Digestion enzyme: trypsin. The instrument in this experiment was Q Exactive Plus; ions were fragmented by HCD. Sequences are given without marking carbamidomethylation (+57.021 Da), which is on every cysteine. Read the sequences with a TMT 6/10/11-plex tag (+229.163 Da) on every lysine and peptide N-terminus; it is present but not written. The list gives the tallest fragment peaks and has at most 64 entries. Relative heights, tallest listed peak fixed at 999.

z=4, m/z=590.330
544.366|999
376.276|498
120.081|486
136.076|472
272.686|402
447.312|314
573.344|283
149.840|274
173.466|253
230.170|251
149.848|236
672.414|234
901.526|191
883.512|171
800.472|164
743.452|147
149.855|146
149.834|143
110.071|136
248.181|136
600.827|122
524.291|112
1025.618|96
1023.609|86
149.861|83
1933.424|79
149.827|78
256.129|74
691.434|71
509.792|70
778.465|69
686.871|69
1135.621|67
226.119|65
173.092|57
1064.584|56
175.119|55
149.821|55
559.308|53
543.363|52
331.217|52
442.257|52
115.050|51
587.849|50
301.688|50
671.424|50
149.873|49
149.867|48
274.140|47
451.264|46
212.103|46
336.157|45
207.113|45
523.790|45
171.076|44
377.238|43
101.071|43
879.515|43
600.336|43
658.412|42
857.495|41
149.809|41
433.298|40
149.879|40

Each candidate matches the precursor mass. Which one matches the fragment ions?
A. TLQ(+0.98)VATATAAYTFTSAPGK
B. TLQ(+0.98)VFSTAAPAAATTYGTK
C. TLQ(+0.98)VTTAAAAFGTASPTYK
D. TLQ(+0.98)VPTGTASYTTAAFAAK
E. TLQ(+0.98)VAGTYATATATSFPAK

Answer: E (TLQ(+0.98)VAGTYATATATSFPAK). Matched b and y ions by option: 7 for A, 4 for B, 5 for C, 5 for D and 15 for E.

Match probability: 98%
Peak labels: 544.366 (y3); 376.276 (y1); 120.081 (F immonium); 136.076 (Y immonium); 272.686 (y3(2+)); 447.312 (y2); 573.344 (b3); 230.170 (intact tag); 672.414 (b4); 901.526 (b7); 883.512 (b7-H2O); 800.472 (b6); 743.452 (b5); 256.129 (int. TAT-H2O); 691.434 (y4); 778.465 (y5); 1135.621 (b9); 173.092 (int. AT); 1064.584 (b8); 331.217 (b1); 274.140 (int. TAT); 336.157 (int. TYA); 879.515 (y6)